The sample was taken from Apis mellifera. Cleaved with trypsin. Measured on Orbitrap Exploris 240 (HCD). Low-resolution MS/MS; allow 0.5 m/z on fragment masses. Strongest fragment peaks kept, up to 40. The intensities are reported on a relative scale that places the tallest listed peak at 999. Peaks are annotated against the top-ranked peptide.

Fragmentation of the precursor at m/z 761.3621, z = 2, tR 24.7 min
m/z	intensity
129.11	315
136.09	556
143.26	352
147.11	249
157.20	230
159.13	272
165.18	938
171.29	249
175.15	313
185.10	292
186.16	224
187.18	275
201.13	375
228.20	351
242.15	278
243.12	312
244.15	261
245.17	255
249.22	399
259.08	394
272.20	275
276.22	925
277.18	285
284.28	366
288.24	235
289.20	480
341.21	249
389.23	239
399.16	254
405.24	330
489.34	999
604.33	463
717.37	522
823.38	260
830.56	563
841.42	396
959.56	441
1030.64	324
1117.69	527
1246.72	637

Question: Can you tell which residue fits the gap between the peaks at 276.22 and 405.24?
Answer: Taking the difference yields 129.02, in agreement with glutamate (E), residue mass 129.04.

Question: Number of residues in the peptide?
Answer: The peptide is 13 residues long.

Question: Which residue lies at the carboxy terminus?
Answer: The residue is arginine (R).

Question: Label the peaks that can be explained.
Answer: 175.15 (y1 +R) | 289.20 (y2 +N) | 489.34 (y4 +AE) | 604.33 (y5 +D) | 717.37 (y6 +L) | 830.56 (y7 +L) | 959.56 (y8 +E) | 1030.64 (y9 +A) | 1117.69 (y10 +S) | 1246.72 (y11 +E) | 276.22 (b2 +FQ) | 405.24 (b3 +E) | 157.20 (y1-H2O) | 272.20 (y2-NH3)

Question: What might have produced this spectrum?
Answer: FQESAELLDAENR
Probability correct: 0.99
Next best: -

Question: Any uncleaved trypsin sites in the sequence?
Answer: None were missed.